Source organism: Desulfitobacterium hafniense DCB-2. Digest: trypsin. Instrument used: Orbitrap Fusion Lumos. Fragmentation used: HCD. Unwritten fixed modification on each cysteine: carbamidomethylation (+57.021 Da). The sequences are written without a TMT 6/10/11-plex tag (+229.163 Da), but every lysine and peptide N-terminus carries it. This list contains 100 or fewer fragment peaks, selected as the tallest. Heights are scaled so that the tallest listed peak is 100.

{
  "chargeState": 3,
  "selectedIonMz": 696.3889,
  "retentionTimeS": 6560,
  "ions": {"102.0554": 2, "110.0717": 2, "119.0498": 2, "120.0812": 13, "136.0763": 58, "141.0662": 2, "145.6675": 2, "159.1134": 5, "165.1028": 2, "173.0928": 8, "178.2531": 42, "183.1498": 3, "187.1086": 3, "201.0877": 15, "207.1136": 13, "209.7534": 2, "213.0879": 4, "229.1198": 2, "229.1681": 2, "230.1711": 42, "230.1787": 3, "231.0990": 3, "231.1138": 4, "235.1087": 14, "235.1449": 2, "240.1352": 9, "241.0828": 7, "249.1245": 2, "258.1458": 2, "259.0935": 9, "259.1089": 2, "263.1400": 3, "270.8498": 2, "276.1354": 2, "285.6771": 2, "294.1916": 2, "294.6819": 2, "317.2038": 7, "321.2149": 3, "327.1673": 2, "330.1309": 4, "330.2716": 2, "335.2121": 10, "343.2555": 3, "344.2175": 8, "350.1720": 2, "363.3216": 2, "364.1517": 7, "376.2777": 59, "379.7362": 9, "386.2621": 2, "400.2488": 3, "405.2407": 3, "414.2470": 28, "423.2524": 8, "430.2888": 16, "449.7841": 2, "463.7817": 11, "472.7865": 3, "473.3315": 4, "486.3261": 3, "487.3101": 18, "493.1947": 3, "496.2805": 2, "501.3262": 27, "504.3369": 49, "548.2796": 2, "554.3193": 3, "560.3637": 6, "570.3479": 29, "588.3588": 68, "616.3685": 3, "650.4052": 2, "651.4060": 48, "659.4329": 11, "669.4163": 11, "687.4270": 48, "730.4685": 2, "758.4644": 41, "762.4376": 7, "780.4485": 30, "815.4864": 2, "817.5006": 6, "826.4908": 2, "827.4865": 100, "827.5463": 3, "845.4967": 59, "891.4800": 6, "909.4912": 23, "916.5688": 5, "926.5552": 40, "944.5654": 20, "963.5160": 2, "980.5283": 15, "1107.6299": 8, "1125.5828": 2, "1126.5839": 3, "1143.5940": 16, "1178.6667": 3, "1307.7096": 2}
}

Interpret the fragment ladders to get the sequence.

Precursor (3+) at m/z 696.3889: neutral mass 2086.145 Da.

y series from the C-terminal end, starting value H2O + H+ (19.018):
y1 376.2777: +357.2599 = K(+229.16)
y2 504.3369: +128.0592 = Q
y3 651.4060: +147.0691 = F
y4 780.4485: +129.0425 = E
y5 909.4912: +129.0427 = E
y6 980.5283: +71.0371 = A
y7 1143.5940: +163.0657 = Y
Mass difference, last y ion to MH+: 943.56 = an unresolved gap

Starting from a proton (1.007), the b series reads from the N-terminus:
b1 317.2038: +316.1965 = S with the terminal +229.16
b2 430.2888: +113.0850 = L/I
b3 501.3262: +71.0374 = A
b4 588.3588: +87.0326 = S
b5 687.4270: +99.0682 = V
b6 758.4644: +71.0374 = A
b7 845.4967: +87.0323 = S
b8 944.5654: +99.0687 = V
b9 1107.6299: +163.0645 = Y
b10 1178.6667: +71.0368 = A
b11 1307.7096: +129.0429 = E

Matched to SLASVASVYAEEFQK, 2086.135 Da calc. These steps cannot tell L from I.

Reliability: 0.99
What each peak is:
immonium E	102.0554
immonium F	120.0812
immonium Y	136.0763
SV-CO internal	159.1134
AE-CO internal	173.0928
SV internal	187.1086
AE internal	201.0877
YA-CO internal	207.1136
tag ion	230.1711
EE-CO internal	231.0990
YA internal	235.1087
VY-CO internal	235.1449
ASV-H2O internal	240.1352
EE-H2O internal	241.0828
ASV internal	258.1458
EE internal	259.0935
VY internal	263.1400
FQ internal	276.1354
b1	317.2038
AEE internal	330.1309
SVY internal	350.1720
YAE internal	364.1517
y1	376.2777
b2	430.2888
a3	473.3315
y2-H2O	486.3261
y2-NH3	487.3101
YAEE internal	493.1947
b3	501.3262
y2	504.3369
a4	560.3637
b4-H2O	570.3479
b4	588.3588
y3	651.4060
a5	659.4329
b5-H2O	669.4163
b5	687.4270
a6	730.4685
b6	758.4644
y4-H2O	762.4376
y4	780.4485
a7	817.5006
b7-H2O	827.4865
b7	845.4967
y5-H2O	891.4800
y5	909.4912
a8	916.5688
b8-H2O	926.5552
b8	944.5654
y6	980.5283
b9	1107.6299
y7-H2O	1125.5828
y7	1143.5940
b10	1178.6667
b11	1307.7096